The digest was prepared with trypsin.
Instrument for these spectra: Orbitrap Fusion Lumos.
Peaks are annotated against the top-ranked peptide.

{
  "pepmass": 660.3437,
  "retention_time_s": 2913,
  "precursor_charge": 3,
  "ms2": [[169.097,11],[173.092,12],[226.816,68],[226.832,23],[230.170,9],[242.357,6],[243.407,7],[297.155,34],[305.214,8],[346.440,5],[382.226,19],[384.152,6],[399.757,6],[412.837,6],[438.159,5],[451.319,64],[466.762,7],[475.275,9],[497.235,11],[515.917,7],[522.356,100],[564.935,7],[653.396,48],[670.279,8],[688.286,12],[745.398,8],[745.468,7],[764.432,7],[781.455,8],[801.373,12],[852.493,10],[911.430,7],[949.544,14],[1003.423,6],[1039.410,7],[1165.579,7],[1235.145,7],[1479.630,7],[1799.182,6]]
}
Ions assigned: y2 at 522.356; y1 at 451.319; y3 at 653.396; internal-PAQ at 297.155; y6 at 949.544; b2 at 173.092; b8 at 801.373; b7 at 688.286; internal-PA at 169.097; y5 at 852.493; y6++ at 475.275; y4 at 781.455; y11-NH3++ at 745.398; b7-H2O at 670.279; intact tag at 305.214; y6-NH3++ at 466.762; y4-NH3 at 764.432
Candidate sequences:
#1 TADQGTNIQTPAQMAK[TMTpro] 0.99
PTMs: a TMTpro tag on K16
Mass error: -1.1 ppm
Matched intensity: 61%
Neutral mass: 1978.009 Da
Residues the ladder does not order: T1-A2, D3-N7, Q9-T10